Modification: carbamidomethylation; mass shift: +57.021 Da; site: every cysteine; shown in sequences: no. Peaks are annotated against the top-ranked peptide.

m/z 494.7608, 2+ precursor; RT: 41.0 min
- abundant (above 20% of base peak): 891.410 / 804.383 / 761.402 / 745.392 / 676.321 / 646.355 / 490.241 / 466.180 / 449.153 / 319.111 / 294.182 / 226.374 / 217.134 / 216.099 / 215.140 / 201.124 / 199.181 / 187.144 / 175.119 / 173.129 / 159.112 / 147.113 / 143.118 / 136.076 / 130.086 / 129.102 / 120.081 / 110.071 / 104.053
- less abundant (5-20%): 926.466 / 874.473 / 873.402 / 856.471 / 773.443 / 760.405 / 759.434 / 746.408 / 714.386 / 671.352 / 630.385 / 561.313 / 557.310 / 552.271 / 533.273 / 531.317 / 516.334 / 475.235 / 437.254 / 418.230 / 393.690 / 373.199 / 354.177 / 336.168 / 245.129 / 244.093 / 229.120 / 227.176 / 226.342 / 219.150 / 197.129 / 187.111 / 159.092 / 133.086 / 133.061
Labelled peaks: 129.102: y1-H2O, 147.113: y1, 646.355: y5, 216.099: a2, 130.086: y1-NH3, 244.093: b2, 159.092: imm. W, 874.473: y7, 533.273: y4
Matches:
1. NEVLEAWK [highly likely]
Modifications: none
Theoretical neutral mass: 987.5025 Da
Precursor mass error: +4.5 ppm
Bond coverage: 5 of 7
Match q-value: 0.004
Order taken from the database: E5-W7

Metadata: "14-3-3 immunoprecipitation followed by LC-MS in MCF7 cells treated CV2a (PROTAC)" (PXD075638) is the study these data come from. Derived from Homo sapiens. Conditions of this sample: strain: MCF7; material: cells; extract: pan-14-3-3 immunoprecipitation. The peptides result from digestion with trypsin. Acquired on Orbitrap Exploris 480 with HCD.